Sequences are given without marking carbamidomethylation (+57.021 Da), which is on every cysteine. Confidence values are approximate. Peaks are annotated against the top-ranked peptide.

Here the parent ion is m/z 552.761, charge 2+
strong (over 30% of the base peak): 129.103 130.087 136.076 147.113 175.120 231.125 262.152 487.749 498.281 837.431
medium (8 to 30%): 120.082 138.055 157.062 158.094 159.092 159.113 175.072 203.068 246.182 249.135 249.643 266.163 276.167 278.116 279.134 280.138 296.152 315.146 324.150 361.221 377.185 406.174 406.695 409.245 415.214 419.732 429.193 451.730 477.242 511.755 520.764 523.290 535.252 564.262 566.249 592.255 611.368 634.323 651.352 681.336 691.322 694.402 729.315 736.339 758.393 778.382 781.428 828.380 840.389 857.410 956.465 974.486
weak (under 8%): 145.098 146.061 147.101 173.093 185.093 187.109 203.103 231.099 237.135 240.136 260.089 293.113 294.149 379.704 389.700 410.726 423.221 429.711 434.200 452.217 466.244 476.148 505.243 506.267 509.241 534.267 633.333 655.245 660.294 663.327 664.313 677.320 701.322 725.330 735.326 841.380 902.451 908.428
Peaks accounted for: y1 +R (175.120) | y2 +S (262.152) | y3 +V (361.221) | y4 +H (498.281) | y5 +I (611.368) | y6 +M(+15.99) (758.393) | y6^2 (379.704) | y7^2 +S (423.221) | y8 +G (902.451) | y8^2 (451.730) | y9^2 +D (509.241) | b2 +SD (203.068) | b3 +G (260.089) | y1-17 (158.094) | y6-64 (694.402) | y8-64^2 (419.732) | y9-64^2 (477.242) | b5-18 (476.148) | a2 (175.072) | precursor-64^2 (520.764)
Candidates, best first:
1. SDGSM(+15.99)IHVSR: firm
PTMs: oxidation on M5; Elemental formula: C43H73N15O17S; Monoisotopic mass: 1103.5030 Da; Intensity explained: 21%; Cleavages seen: 9 of 9

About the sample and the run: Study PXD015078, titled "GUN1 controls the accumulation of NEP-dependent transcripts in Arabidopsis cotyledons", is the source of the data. Sample species: Arabidopsis thaliana. Recorded for this sample: strain: Col-0; genotype: wild type; material: seedlings (cotyledons); treatment: lincomycin; time: 6 days after sowing; extract: soluble protein fraction. Proteins were cut into peptides with trypsin. The peptides were measured on Q Exactive.